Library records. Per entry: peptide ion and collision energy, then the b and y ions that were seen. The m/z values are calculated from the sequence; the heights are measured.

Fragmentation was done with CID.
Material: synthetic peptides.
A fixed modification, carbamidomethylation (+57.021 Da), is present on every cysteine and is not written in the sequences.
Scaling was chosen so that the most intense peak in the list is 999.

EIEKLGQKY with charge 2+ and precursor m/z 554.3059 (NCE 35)
182.081 263 y1
243.134 88 b2
310.176 245 y2
368.721 210 y6²⁺
372.177 70 b3
399.721 88 b7²⁺
433.243 245 y7²⁺
438.235 53 y3
463.769 999 b8²⁺
489.785 701 y8²⁺
495.256 473 y4
500.271 88 b4
608.340 333 y5
613.356 105 b5
670.377 53 b6
736.435 350 y6
798.436 158 b7
865.478 508 y7
926.531 228 b8

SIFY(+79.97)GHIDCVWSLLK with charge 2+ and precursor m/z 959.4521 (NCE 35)
348.192 40 b3
373.281 110 y3
449.697 50 b7²⁺
453.249 30 y7²⁺
460.313 140 y4
567.305 20 y9²⁺
587.225 20 b9²⁺
591.221 120 b4
636.760 130 b10²⁺
646.392 330 y5
648.243 20 b5
664.345 20 y11²⁺
729.799 140 b11²⁺
745.461 170 y6
773.315 140 b12²⁺
785.302 500 b6
785.860 320 y12²⁺
829.857 30 b13²⁺
859.394 949 y13²⁺
886.399 490 b14²⁺
898.386 649 b7
905.491 859 y7
915.936 819 y14²⁺
1013.413 430 b8
1020.518 999 y8
1133.602 509 y9
1173.443 50 b9
1270.661 260 y10
1272.512 280 b10
1327.683 390 y11
1458.591 280 b11
1545.623 70 b12
1570.712 30 y12
1658.707 190 b13
1771.791 220 b14

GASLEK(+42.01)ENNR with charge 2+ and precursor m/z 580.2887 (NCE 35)
175.119 40 y1
216.098 70 b3
289.162 170 y2
329.182 100 b4
351.680 20 y5²⁺
403.205 519 y3
416.201 90 y6²⁺
458.225 220 b5
472.743 410 y7²⁺
516.259 979 y8²⁺
532.247 759 y4
551.778 30 y9²⁺
628.330 340 b6
702.353 999 y5
757.373 250 b7
831.396 849 y6
871.416 150 b8
944.480 110 y7
985.458 120 b9
1031.512 50 y8